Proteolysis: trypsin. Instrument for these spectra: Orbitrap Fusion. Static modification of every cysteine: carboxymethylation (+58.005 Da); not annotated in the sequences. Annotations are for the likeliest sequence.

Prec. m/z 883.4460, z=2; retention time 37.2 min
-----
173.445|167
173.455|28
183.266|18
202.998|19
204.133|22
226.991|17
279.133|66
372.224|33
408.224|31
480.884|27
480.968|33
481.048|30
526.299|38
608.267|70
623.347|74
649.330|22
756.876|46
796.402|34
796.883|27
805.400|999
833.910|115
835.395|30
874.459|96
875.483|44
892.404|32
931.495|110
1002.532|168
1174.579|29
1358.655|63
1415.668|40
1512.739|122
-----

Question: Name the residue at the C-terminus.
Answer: K (lysine).

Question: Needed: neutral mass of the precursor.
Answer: 1764.877 Da, which is the difference m/z − 1.00728 multiplied by 2.

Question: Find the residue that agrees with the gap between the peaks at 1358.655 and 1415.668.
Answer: The step is 57.013; glycine (G) has residue mass 57.021 and matches it.

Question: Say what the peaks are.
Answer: [(204.133, "y2"), (372.224, "y4"), (526.299, "y6"), (623.347, "y7"), (931.495, "y11"), (1002.532, "y12"), (1174.579, "y14"), (1358.655, "y16"), (1415.668, "y17"), (1512.739, "y18"), (756.876, "y18++"), (805.400, "y19++"), (833.910, "y20++"), (408.224, "b5"), (649.330, "b8"), (835.395, "b10"), (892.404, "b11"), (796.402, "y19-H2O++"), (796.883, "y19-NH3++")]

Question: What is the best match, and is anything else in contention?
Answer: VGPPGPSGN(deam)AGPPGPPGPAGK
ID confidence: very high, 99%
Close rivals: none

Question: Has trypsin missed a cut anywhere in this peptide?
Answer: No missed cleavages.

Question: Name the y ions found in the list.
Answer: y2, y4, y6, y7, y11, y12, y14, y16, y17, y18, y19 and y20.

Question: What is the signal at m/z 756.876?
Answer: The peak at m/z 756.876 is y18++: the last 18 residues (PGPSGNAGPPGPPGPAGK), charge 2+.